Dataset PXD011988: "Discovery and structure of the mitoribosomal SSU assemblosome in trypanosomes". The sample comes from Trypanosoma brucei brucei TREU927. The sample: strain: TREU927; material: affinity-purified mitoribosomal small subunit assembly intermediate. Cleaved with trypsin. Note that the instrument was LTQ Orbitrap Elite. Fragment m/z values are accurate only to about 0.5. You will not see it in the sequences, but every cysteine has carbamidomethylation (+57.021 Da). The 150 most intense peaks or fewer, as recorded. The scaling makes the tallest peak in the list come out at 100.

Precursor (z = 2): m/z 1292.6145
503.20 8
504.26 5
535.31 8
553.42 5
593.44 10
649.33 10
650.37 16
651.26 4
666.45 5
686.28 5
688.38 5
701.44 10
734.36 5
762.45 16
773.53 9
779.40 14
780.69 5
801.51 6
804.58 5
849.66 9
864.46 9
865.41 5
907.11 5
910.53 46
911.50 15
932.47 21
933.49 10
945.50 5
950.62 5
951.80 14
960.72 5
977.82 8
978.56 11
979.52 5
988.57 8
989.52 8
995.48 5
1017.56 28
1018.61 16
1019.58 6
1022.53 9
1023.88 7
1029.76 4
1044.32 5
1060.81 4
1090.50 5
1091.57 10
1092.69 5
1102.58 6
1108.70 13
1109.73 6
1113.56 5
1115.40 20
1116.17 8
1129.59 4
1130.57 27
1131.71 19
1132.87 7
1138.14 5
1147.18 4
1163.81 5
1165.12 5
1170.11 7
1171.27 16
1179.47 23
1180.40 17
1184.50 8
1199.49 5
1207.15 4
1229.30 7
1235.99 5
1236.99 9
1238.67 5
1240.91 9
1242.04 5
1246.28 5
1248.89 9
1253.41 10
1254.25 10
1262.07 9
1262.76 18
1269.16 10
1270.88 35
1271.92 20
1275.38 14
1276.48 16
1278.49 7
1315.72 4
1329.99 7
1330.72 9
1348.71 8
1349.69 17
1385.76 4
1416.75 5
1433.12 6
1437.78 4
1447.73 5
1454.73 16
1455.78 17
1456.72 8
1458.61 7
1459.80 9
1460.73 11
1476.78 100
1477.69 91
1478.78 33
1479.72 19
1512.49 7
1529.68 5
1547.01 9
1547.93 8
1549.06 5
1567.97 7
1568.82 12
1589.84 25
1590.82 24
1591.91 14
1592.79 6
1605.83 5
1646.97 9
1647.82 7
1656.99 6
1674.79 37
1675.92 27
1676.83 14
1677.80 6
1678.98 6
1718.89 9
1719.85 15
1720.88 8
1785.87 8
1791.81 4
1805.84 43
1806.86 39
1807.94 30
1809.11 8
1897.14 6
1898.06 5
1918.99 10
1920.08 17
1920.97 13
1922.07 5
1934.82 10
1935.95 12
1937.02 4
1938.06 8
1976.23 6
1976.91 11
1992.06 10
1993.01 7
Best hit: NIQFYISELPTSMQPYGPMAFK plus a sodium ion in place of a proton (+21.982 Da), site not determined
Confidence in the match: very likely
Organism: Trypanosoma brucei | Observed mass: 2583.214 Da
Interpreted peaks:
503.20  b4
593.44  y5
649.33  b5-NH3
650.37  y6
651.26  y6 isotope
666.45  b5
762.45  b6-NH3
779.40  b6
910.53  y8
911.50  y8 isotope
1017.56  b8
1018.61  b8 isotope
1102.58  a9
1113.56  b9-NH3
1130.57  b9
1131.71  b9 isotope
1238.67  y11-H2O
1454.73  y13
1455.78  y13 isotope
1529.68  b13-NH3
1674.79  b14
1675.92  b14 isotope
1718.89  y15
1805.84  y16
1806.86  y16 isotope
1918.99  y17
1934.82  b16
1935.95  b16 isotope
1992.06  b17
1993.01  b17 isotope